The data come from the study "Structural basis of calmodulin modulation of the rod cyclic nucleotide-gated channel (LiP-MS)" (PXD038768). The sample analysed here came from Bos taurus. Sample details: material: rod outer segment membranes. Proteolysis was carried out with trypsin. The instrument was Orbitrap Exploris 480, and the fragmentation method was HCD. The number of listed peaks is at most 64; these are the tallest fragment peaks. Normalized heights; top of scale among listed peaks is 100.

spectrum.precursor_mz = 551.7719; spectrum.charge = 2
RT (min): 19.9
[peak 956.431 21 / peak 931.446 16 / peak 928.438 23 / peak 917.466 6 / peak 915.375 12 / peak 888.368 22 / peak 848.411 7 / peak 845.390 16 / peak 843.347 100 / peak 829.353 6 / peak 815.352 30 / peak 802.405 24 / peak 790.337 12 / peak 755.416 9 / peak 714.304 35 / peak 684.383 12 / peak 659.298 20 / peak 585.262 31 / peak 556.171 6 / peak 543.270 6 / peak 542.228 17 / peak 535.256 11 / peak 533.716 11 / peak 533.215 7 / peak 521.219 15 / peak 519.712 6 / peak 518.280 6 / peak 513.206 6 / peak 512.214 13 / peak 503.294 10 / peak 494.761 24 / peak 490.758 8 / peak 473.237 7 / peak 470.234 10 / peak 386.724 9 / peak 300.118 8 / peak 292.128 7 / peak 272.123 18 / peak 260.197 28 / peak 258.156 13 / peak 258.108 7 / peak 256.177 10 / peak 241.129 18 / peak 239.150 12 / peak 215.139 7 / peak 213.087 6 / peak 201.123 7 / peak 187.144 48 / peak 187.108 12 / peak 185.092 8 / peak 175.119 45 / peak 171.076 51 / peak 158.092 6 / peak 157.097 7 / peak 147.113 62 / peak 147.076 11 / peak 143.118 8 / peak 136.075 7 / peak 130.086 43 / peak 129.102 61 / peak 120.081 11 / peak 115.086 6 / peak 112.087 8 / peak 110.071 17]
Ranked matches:
1. TRPDDEELK (confident)
Modified residues: none
Formula: C45H75N13O19
Calculated monoisotopic mass: 1101.5302 Da
Matched intensity: 45%
Protein: Acyl-CoA-binding domain-containing protein 7 (ACBD7, Q3SZF0)
Organism: Bos taurus
Observed mass: 1101.529 Da
Order not fixed by the main ion series: T1-R2, P3-D4
Fragment annotation:
147.113  y1 +K
260.197  y2 +L
518.280  y4 +EE
845.390  y7 +PDD
258.156  b2 +TR
470.234  b4 +PD
585.262  b5 +D
714.304  b6 +E
843.347  b7 +E
956.431  b8 +L
129.102  y1-18
130.086  y1-17
241.129  b2-17
815.352  a7
928.438  a8
112.087  R-17 immonium